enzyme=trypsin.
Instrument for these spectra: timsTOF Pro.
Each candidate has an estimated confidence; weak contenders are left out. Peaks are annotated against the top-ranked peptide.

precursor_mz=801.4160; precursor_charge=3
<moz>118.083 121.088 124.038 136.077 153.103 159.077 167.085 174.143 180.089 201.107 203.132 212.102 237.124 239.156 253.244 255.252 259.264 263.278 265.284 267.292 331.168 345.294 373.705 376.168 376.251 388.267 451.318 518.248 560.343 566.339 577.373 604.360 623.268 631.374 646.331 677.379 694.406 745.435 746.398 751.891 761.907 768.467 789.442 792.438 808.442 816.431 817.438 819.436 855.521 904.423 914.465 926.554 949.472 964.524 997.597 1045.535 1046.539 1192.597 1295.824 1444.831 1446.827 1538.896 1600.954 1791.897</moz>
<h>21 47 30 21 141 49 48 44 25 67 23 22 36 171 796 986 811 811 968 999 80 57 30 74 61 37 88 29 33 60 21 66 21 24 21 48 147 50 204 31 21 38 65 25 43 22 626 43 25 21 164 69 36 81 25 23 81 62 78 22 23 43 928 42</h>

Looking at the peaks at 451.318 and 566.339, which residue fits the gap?
Here the gap is 115.021, a match for aspartate (D) with its residue mass of 115.027.

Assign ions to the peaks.
451.318 → y1 +K(+304.21)
566.339 → y2 +D
694.406 → y3 +Q
808.442 → y4 +N
964.524 → y6 +GV
376.251 → b1 +(+304.21)-A
560.343 → b3 +PS
631.374 → b4 +A
746.398 → b5 +D
817.438 → b6 +A
1045.535 → b8 +PM
1192.597 → b9 +F
677.379 → y3-NH3
789.442 → a6

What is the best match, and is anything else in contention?
(+304.21)-APSADAPMFVM(+15.99)GVNQDK(+304.21) (99%)

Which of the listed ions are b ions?
b1, b3, b4, b5, b6, b8 and b9.

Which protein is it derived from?
Glyceraldehyde-3-phosphate dehydrogenase (GAPDH, P17244), residues 121 to 137; the same sequence is also encoded elsewhere (other genes: 7).

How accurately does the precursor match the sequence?
Using the theoretical m/z of 801.4162, one obtains an error of -0.2 ppm.